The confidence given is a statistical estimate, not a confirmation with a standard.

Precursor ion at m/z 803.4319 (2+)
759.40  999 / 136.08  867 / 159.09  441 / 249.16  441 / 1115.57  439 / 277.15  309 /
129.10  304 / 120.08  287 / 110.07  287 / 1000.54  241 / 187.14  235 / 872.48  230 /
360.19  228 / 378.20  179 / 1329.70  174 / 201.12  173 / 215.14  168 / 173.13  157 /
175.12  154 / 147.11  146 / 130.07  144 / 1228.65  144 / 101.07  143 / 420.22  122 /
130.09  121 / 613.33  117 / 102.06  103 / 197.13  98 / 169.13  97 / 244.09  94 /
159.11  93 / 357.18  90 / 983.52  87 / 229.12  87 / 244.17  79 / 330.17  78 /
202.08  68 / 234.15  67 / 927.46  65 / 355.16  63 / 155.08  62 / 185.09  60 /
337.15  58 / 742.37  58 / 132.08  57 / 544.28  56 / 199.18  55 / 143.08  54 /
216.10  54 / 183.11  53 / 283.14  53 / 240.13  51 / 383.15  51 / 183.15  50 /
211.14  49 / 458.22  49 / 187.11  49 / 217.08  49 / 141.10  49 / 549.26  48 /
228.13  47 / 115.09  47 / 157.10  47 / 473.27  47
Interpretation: YLTIDQLPLESSAR, firm, 99%
Chemical formula: C71H116N18O24 | Calculated monoisotopic mass: 1604.8410 Da | Mass error: +5.1 ppm | Intensity explained: 65% | Bond coverage: 9 of 13 | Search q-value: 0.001 | Source protein: Bifunctional lysine-specific demethylase and histidyl-hydroxylase NO66 (NO66, Q7K4H4) | Taxon: Drosophila melanogaster | Cleavage: one end was not made by the enzyme | Order not shown by the fragments: Y1-L2, P8-L9, S11-A13
Peaks accounted for: 101.07 imm Q, 102.06 imm E, 136.08 imm Y, 175.12 y1, 183.15 internal LP-CO, 187.14 internal LT-CO, 197.13 internal LT-H2O, 201.12 internal ID-CO, 211.14 internal LP, 215.14 internal LT, 216.10 internal DQ-CO, 217.08 internal ES, 229.12 internal ID, 244.09 internal DQ, 249.16 a2, 277.15 b2, 330.17 internal TID, 357.18 internal IDQ, 360.19 b3-H2O, 378.20 b3, 420.22 y4, 458.22 internal TIDQ, 473.27 b4-H2O, 549.26 y5, 742.37 y7-NH3, 759.40 y7, 872.48 y8, 983.52 y9-NH3, 1000.54 y9, 1115.57 y10, 1228.65 y11, 1329.70 y12

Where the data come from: The sample material stems from Drosophila melanogaster. Enzymatic digestion was performed using trypsin. Peptides were fragmented with HCD and the spectra were recorded on Q Exactive.